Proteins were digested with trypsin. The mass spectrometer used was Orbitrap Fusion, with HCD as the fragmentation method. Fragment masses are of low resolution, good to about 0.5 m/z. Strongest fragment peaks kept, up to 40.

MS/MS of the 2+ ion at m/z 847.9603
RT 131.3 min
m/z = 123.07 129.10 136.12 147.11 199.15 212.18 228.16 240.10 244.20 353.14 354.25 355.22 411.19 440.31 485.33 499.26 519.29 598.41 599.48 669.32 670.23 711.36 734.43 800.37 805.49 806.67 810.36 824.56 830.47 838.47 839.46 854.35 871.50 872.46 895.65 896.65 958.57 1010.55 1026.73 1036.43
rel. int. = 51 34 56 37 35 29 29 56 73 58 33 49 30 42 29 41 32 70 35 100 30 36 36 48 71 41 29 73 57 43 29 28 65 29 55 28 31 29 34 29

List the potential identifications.
* [Gln->pyro-Glu]-QQLSNDMALILLQPK (confident, 99%)

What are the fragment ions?
- y(1), 147.11
- y(2), 244.20
- y(4), 485.33
- y(5), 598.41
- y(6), 711.36
- y(7), 824.56
- y(8), 895.65
- y(9), 1026.73
- b(2), 240.10
- b(3), 353.14
- b(4), 440.31
- b(6), 669.32
- b(7), 800.37
- b(8), 871.50
- y(1)-H2O, 129.10
- b(8)-NH3, 854.35
- a(2), 212.18
- y(5) 13C, 599.48
- b(6) 13C, 670.23
- b(8) 13C, 872.46
- y(8) 13C, 896.65

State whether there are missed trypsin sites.
Zero missed sites.

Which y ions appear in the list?
y1, y2, y4, y5, y6, y7, y8 and y9.

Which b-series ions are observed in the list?
b2, b3, b4, b6, b7 and b8.

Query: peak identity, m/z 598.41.
That's y(5) at m/z 598.41, in other words the last 5 residues (LLQPK), charge 1+.